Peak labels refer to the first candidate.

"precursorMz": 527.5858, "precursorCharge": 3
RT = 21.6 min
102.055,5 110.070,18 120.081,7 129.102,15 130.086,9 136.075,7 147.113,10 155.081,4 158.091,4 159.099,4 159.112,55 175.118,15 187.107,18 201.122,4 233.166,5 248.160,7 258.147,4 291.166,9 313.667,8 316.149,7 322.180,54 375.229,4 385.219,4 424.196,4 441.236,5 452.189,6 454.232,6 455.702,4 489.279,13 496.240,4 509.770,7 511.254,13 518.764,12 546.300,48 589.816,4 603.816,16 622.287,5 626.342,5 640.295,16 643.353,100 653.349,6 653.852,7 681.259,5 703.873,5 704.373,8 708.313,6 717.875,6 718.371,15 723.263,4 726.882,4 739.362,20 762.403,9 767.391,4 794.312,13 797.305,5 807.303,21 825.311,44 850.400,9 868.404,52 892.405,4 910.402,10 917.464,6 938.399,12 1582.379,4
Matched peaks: 175.118 -> y1 +R | 489.279 -> y4 +NSL | 546.300 -> y5 +G | 643.353 -> y6 +P | 322.180 -> y6++ | 452.189 -> b5 | 681.259 -> b8 +GGD | 825.311 -> b10 +SG | 938.399 -> b11 +L | 158.091 -> y1-NH3 | 313.667 -> y6-NH3++ | 807.303 -> b10-H2O | 424.196 -> a5 | 910.402 -> a11 | 155.081 -> internal PG | 201.122 -> internal SL | 258.147 -> internal SGL | 102.055 -> E immonium | 110.070 -> H immonium
Leading candidate: GAEGHGGDSGLPGNSLR, confident, 99%
Monoisotopic mass: 1579.7339 Da; Share of listed intensity explained: 46%; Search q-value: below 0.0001; From protein: RNA recognition motif-containing protein (TGME49_270880, S8F1H5); Location: 1269-1285; Species: Toxoplasma gondii; Stretches of unproven order: G1-H5, G6-D8, S9-G10, N14-L16

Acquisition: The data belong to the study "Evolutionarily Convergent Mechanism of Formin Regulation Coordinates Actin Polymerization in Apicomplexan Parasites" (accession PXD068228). Sample from Toxoplasma gondii ME49. Bead-bound proteins boiled in reducing buffer, partly separated on 12% Bis-Tris gel, Coomassie-stained, excised, reduced, alkylated, trypsin-digested in gel; 2 h C18 nanoLC on Orbitrap Eclipse, data-dependent HCD MS2. Sample details: strain: ME49; extract: in-gel tryptic digest. The digest was prepared with trypsin. Instrument: Orbitrap Eclipse.